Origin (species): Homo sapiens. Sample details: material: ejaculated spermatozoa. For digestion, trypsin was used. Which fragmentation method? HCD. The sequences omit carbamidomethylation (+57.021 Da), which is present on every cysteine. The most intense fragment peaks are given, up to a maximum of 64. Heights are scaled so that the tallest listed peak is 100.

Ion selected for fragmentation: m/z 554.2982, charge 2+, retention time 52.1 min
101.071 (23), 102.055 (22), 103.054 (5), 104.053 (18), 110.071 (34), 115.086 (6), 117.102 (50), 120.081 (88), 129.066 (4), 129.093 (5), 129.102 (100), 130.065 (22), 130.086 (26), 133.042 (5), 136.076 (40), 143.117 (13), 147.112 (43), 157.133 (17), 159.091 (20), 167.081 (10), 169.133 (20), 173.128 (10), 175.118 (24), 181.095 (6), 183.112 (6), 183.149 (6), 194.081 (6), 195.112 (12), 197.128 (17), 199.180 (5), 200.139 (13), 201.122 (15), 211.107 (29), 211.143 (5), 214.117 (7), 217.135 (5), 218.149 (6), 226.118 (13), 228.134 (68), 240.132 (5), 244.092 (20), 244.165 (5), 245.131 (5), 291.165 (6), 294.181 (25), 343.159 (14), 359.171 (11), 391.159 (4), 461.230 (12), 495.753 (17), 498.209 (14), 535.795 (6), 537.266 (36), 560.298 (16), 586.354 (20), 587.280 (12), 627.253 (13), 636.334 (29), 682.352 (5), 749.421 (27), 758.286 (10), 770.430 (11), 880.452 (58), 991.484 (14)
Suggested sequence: VQMIVNEFK
How sure: 99%
Modified residues: none
Formula: C50H82N12O14S
Precursor mass error: +2.2 ppm
Explained intensity: 58%
Protein: Dynein axonemal heavy chain 2 (DNAH2, Q9P225)
Taxon: Homo sapiens
Stretches of unproven order: V1-Q2, N6-E7
Peak labels:
101.071 23 imm(Q)
102.055 22 imm(E)
103.054 5 n/a
104.053 18 imm(M)
110.071 34 n/a
115.086 6 n/a
117.102 50 n/a
120.081 88 imm(F)
129.066 4 n/a
129.093 5 n/a
129.102 100 y1-18
130.065 22 n/a
130.086 26 y1-17
133.042 5 n/a
136.076 40 n/a
143.117 13 n/a
147.112 43 y1
157.133 17 n/a
159.091 20 n/a
167.081 10 n/a
169.133 20 n/a
173.128 10 n/a
175.118 24 n/a
181.095 6 n/a
183.112 6 n/a
183.149 6 n/a
194.081 6 n/a
195.112 12 n/a
197.128 17 n/a
199.180 5 n/a
200.139 13 a2
201.122 15 n/a
211.107 29 b2-17
211.143 5 n/a
214.117 7 int VN
217.135 5 int MI-28
218.149 6 n/a
226.118 13 n/a
228.134 68 b2
240.132 5 n/a
244.092 20 int NE
244.165 5 n/a
245.131 5 int MI
291.165 6 n/a
294.181 25 y2
343.159 14 int VNE
359.171 11 b3
391.159 4 int NEF
461.230 12 n/a
495.753 17 y8-18^2
498.209 14 n/a
535.795 6 n/a
537.266 36 y4
560.298 16 n/a
586.354 20 n/a
587.280 12 n/a
627.253 13 n/a
636.334 29 y5
682.352 5 n/a
749.421 27 y6
758.286 10 n/a
770.430 11 n/a
880.452 58 y7
991.484 14 y8-17